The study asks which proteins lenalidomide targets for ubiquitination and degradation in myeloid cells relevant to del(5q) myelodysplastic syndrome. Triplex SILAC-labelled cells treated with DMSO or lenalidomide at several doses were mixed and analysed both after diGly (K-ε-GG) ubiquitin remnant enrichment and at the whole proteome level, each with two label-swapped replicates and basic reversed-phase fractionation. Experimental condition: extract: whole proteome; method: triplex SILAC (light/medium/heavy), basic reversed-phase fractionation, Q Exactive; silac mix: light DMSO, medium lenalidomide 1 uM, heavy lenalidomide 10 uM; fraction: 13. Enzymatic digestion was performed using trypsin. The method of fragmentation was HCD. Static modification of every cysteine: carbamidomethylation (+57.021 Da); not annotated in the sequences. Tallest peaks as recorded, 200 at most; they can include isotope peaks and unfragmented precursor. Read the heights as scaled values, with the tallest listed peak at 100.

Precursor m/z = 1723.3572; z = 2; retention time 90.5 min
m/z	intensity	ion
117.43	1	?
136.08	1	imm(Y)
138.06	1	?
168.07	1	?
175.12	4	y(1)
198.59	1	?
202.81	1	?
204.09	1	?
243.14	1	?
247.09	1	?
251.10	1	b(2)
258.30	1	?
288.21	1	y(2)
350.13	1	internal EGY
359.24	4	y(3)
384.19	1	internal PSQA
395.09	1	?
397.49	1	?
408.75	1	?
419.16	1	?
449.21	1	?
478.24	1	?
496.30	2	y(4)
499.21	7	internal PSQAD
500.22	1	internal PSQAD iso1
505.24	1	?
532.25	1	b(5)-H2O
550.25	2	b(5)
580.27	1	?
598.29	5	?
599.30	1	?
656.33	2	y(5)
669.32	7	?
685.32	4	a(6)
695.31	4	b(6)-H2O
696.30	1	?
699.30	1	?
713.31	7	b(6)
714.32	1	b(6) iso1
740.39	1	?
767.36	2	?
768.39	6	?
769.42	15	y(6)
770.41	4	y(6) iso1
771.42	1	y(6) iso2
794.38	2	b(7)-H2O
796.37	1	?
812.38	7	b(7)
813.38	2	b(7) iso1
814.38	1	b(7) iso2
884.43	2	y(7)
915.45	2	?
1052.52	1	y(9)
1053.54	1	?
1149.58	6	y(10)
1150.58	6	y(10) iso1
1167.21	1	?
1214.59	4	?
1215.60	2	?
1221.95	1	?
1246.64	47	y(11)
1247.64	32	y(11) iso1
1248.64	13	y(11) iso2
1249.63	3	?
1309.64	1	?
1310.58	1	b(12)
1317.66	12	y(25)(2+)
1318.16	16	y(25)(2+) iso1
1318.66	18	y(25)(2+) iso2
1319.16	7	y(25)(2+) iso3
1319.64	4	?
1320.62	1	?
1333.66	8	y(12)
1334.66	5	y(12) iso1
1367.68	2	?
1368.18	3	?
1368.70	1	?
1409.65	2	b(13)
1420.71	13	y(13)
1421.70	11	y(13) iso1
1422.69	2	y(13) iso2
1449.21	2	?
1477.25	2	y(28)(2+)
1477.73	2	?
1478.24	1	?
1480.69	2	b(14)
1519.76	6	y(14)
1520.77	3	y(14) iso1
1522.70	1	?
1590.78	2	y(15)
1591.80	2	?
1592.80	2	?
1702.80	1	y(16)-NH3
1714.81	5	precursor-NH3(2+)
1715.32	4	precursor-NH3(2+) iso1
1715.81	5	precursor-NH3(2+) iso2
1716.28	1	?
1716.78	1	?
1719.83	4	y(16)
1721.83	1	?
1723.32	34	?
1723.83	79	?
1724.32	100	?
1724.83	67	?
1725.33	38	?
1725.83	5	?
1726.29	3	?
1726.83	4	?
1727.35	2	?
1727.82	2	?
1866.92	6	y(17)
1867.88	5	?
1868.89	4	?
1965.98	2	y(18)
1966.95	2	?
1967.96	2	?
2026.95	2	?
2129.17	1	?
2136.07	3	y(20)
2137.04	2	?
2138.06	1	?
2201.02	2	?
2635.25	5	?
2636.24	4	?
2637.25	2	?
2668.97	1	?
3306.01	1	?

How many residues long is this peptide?
32 residues in total.

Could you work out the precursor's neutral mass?
3444.700 Da, the result of (m/z minus 1.00728) times 2.

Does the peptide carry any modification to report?
Nope.

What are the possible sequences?
1) SYIEGYVPSQADVAVFEAVSSPPPADLCHALR, probability 0.99

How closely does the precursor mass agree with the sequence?
The calculated value is m/z 1723.3403, and the resulting error is +9.8 ppm.

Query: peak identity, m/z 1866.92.
m/z 1866.92 is labelled y(17), which refers to the last 17 residues (FEAVSSPPPADLCHALR), charge 1+.